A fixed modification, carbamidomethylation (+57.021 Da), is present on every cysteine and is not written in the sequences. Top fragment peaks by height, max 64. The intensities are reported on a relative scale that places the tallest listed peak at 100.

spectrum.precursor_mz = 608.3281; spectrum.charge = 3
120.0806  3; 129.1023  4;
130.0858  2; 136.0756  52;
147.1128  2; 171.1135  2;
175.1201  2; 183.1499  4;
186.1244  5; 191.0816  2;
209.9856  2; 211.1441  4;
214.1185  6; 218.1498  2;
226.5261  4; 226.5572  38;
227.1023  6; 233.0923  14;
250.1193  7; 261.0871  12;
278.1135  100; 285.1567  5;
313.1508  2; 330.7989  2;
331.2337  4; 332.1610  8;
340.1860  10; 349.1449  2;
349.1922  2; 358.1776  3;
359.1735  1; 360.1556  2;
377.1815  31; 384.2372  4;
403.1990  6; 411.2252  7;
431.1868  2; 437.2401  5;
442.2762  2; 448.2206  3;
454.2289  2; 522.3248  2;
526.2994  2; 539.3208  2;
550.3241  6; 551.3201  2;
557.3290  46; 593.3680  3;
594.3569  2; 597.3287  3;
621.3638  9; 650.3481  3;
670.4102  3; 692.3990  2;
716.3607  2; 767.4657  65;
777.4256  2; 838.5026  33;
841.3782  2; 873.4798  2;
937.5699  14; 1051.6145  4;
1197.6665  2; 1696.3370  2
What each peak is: 129.1023 = y1-H2O; 130.0858 = y1-NH3; 136.0756 = imm Y; 147.1128 = y1; 349.1922 = b4-H2O; 437.2401 = y7 2+; 526.2994 = y4; 597.3287 = y5; 692.3990 = y6-H2O; 777.4256 = y14 2+; 873.4798 = y7; 1197.6665 = y10
First choice: ATPPTGTPVQYIAHELK [fairly high, 90%]
PTMs: none
Precursor error: -0.0 ppm
Bonds covered: 6 of 16
From protein: Mitochondrial carrier (FOMPIDRAFT_1026390, S8DRS3)
Protein positions: 223-239
Order not shown by the fragments: A1-P3, P4-T7, P8-Q10, Y11-I12, H14-L16
Probably mixed in: YNVAPLPELAK [z=2] - 218.1498 = y2; 278.1135 = b2; 331.2337 = y3; 377.1815 = b3; 448.2206 = b4; 557.3290 = y5; 670.4102 = y6; 767.4657 = y7; 838.5026 = y8; 937.5699 = y9; 1051.6145 = y10

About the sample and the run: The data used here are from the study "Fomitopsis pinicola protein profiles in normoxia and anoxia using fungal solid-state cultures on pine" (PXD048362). Source organism: Fomitopsis pinicola. The peptides result from digestion with trypsin. The mass spectrometer was Orbitrap Exploris 480.